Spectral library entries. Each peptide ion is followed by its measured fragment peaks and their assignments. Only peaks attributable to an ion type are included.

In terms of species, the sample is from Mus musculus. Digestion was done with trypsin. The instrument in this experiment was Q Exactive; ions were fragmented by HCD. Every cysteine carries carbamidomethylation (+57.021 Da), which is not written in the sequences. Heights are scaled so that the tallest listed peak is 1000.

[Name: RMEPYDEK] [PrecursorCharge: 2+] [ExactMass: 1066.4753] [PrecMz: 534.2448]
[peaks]
- [84.045, 140] = E-H2O immonium
- [84.081, 523] = K-NH3 immonium
- [88.039, 89] = D immonium
- [101.108, 46] = K immonium
- [102.056, 246] = E immonium
- [112.087, 33] = R-NH3 immonium
- [129.103, 739] = y1-H2O
- [130.087, 385] = y1-NH3
- [136.076, 305] = Y immonium
- [147.113, 601] = y1
- [245.076, 35] = int(DE)
- [258.145, 805] = y2-H2O
- [271.122, 28] = b2-NH3
- [276.156, 507] = y2
- [288.148, 39] = b2
- [373.172, 25] = y3-H2O
- [376.151, 91] = int(PYD)
- [389.197, 54] = a3
- [391.184, 59] = y3
- [400.163, 44] = b3-NH3
- [417.192, 296] = b3
- [514.244, 66] = b4
- [525.237, 89] = precursor-H2O^2+
- [525.732, 73] = precursor-NH3^2+
- [649.314, 108] = a5
- [651.298, 70] = y5
- [677.309, 151] = b5
- [775.307, 96] = b6-NH3
- [792.336, 1000] = b6
- [893.376, 75] = y7-H2O
- [921.377, 157] = b7
//
Confidence in the match: 99%

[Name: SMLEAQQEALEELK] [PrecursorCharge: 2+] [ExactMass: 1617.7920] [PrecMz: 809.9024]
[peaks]
- [129.102, 70] = y1-H2O
- [130.086, 65] = y1-NH3
- [147.113, 147] = y1
- [191.085, 624] = a2
- [200.103, 75] = int(AQ)
- [215.139, 134] = int(LE-CO)
- [217.136, 81] = int(ML-CO)
- [219.080, 1000] = b2
- [243.134, 440] = int(LE)
- [245.132, 40] = int(ML)
- [260.197, 208] = y2
- [311.136, 96] = int(EAQ-H2O)
- [329.146, 59] = int(EAQ)
- [332.164, 399] = b3
- [371.229, 100] = y3-H2O
- [372.177, 59] = int(LEE)
- [389.241, 159] = y3
- [433.212, 55] = a4
- [442.230, 48] = int(LEAQ)
- [443.200, 88] = b4-H2O
- [457.206, 73] = int(EAQQ)
- [461.206, 211] = b4
- [504.246, 56] = a5
- [518.281, 293] = y4
- [532.245, 93] = b5
- [535.281, 44] = y9-H2O^2+
- [571.286, 53] = y10-NH3^2+
- [631.366, 234] = y5
- [660.306, 43] = b6
- [702.405, 285] = y6
- [831.446, 331] = y7
- [942.477, 217] = y8-NH3
- [959.504, 379] = y8
- [1069.558, 73] = y9-H2O
- [1070.542, 248] = y9-NH3
- [1087.560, 327] = y9
- [1141.580, 88] = y10-NH3
- [1158.601, 753] = y10
- [1269.632, 98] = y11-H2O
- [1287.642, 570] = y11
//
Confidence in the match: 99%

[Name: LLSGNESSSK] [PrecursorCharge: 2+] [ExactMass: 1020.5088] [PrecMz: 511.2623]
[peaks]
- [84.045, 39] = E-H2O immonium
- [84.082, 132] = K-NH3 immonium
- [86.097, 1000] = L/I immonium
- [87.056, 19] = N immonium
- [101.108, 17] = K immonium
- [102.056, 32] = E immonium
- [129.103, 183] = y1-H2O
- [130.087, 32] = y1-NH3
- [147.113, 59] = y1
- [173.129, 93] = int(LS-CO)
- [199.181, 675] = a2
- [201.124, 30] = int(LS)
- [227.176, 187] = b2
- [234.145, 18] = y2
- [321.177, 47] = y3
- [388.147, 18] = int(SGNE)
- [389.663, 16] = y8-NH3^2+
- [408.211, 65] = y4
- [454.723, 16] = y9^2+
- [537.250, 32] = y5
- [651.295, 25] = y6
- [708.318, 69] = y7
- [777.337, 38] = y8-H2O
- [795.349, 559] = y8
- [890.419, 22] = y9-H2O
- [908.433, 66] = y9
//
Confidence in the match: 99%

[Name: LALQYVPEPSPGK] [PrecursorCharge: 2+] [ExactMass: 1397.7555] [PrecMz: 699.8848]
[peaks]
- [101.071, 103] = Q immonium
- [129.102, 58] = y1-H2O
- [136.076, 54] = Y immonium
- [147.113, 54] = y1
- [157.134, 164] = a2
- [185.093, 24] = int(PS)
- [185.128, 473] = b2
- [199.107, 31] = int(PE-CO)
- [204.134, 43] = y2
- [227.102, 100] = int(PE)
- [242.150, 362] = int(LQ)
- [263.139, 25] = int(YV)
- [264.133, 35] = int(QY-CO)
- [283.175, 55] = y3-H2O
- [292.129, 63] = int(QY)
- [298.212, 115] = b3
- [301.187, 425] = y3
- [313.187, 126] = int(ALQ)
- [326.173, 28] = int(VPE)
- [356.187, 52] = y7^2+
- [391.197, 60] = int(QYV)
- [405.212, 133] = int(LQY)
- [411.187, 102] = int(PEPS)
- [426.272, 73] = b4
- [467.261, 84] = y5-H2O
- [485.272, 567] = y5
- [487.257, 36] = y9^2+
- [504.284, 24] = int(LQYV)
- [542.277, 59] = y10-H2O^2+
- [561.339, 30] = a5
- [589.335, 52] = b5
- [596.299, 37] = y6-H2O
- [614.317, 31] = y6
- [688.403, 29] = b6
- [693.356, 44] = y7-H2O
- [711.367, 1000] = y7
- [810.435, 287] = y8
- [973.498, 318] = y9
- [1084.533, 92] = y10-NH3
- [1101.556, 77] = y10
- [1214.645, 40] = y11
//
Confidence in the match: 99%